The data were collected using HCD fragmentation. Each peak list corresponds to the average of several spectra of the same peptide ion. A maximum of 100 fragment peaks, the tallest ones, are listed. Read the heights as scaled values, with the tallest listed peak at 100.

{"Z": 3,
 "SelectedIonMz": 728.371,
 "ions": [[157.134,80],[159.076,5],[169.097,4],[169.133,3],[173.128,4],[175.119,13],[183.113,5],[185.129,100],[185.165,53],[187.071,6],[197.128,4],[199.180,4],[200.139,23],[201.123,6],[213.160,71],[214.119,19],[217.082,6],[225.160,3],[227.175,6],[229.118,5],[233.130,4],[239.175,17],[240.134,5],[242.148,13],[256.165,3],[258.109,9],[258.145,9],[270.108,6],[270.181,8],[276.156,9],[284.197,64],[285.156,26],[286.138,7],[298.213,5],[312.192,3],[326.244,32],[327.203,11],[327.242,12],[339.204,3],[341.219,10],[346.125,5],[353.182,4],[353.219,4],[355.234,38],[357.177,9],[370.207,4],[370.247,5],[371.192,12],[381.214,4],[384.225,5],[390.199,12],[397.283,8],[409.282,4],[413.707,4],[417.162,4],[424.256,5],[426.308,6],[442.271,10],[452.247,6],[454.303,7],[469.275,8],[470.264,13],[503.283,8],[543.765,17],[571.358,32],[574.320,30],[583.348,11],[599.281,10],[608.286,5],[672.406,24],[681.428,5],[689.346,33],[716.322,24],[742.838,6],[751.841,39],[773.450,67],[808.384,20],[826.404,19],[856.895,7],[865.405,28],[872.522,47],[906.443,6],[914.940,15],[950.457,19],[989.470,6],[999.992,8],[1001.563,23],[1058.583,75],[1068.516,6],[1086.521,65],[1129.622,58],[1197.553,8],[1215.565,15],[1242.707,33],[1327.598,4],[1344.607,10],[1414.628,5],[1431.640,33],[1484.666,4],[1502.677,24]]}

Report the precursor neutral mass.
M = (m/z − 1.00728) × 3 = 2182.091 Da.

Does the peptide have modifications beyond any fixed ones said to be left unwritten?
Yes: deamidation on N15.

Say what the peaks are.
{"y2 +EK": 276.156, "y3 +N": 390.199, "y4 +L": 503.283, "y5 +A": 574.320, "y6 +N(deam)": 689.346, "y7 +H": 826.404, "y7^2": 413.707, "y8 +Y": 989.470, "y9 +P": 1086.521, "y9^2": 543.765, "y10 +E": 1215.565, "y10^2": 608.286, "y11 +E": 1344.607, "y12 +S": 1431.640, "y12^2": 716.322, "y13 +A": 1502.677, "y13^2": 751.841, "y14^2 +L": 808.384, "y15^2 +N": 865.405, "y16^2 +V": 914.940, "y17^2 +A": 950.457, "y18^2 +V": 999.992, "b2 +AL": 185.129, "b3 +V": 284.197, "b4 +A": 355.234, "b5 +V": 454.303, "b7 +NL": 681.428, "y2-18": 258.145, "y9-18": 1068.516, "y10-18": 1197.553, "y10-18^2": 599.281, "y13-18": 1484.666, "y13-18^2": 742.838, "y15-17^2": 856.895, "a2": 157.134, "a4": 327.242, "a5": 426.308, "int AS": 159.076, "int LV-28": 185.165, "int N(deam)A": 187.071, "int LV": 213.160, "int VN": 214.119, "int SE": 217.082, "int VAV": 270.181, "int AVN": 285.156, "int VNL": 327.203, "int SEE": 346.125, "int LNE": 357.177, "int VAVN": 384.225, "int ASEE": 417.162}

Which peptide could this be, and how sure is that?
ALVAVNLASEEPYHN(deam)ALNEK
Posterior probability: 99%

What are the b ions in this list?
b2, b3, b4, b5 and b7.

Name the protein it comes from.
Universal stress protein E (uspE, P0AAC0), residues 156 to 175.